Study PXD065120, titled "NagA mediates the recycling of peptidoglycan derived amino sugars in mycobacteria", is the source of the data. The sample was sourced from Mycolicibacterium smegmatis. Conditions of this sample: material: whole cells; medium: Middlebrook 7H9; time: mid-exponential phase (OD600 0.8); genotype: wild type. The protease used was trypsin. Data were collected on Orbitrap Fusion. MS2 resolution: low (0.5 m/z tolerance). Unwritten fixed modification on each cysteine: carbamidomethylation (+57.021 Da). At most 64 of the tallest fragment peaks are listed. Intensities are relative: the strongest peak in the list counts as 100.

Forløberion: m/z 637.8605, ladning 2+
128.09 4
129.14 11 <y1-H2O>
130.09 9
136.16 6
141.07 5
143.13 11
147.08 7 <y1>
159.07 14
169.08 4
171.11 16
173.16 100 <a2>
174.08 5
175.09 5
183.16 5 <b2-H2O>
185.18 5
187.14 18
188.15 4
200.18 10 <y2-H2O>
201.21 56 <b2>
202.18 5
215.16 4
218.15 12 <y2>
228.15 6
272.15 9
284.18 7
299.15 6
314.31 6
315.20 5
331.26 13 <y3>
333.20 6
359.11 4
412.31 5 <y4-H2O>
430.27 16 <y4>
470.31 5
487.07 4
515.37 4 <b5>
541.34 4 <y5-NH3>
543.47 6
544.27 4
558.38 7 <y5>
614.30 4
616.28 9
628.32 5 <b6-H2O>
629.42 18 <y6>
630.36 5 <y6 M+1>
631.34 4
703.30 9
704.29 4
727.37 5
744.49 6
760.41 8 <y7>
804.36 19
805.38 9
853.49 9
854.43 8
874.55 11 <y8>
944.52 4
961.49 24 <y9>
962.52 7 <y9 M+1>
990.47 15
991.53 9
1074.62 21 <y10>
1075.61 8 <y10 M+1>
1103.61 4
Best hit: TVLSNMAQVLAK
Certainty: 0.99
Mods: none | Formula: C55H99N15O17S | Monoisotopic mass: 1273.7064 Da | Precursor error: +0.0 ppm | Explained intensity: 54% | Backbone bonds with an ion: 10 of 11 | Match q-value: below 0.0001 | Protein: Phosphoenolpyruvate carboxylase (ppc, A0QWX4) | Measured neutral mass: 1273.706 Da | Order not fixed by the main ion series: T1-V2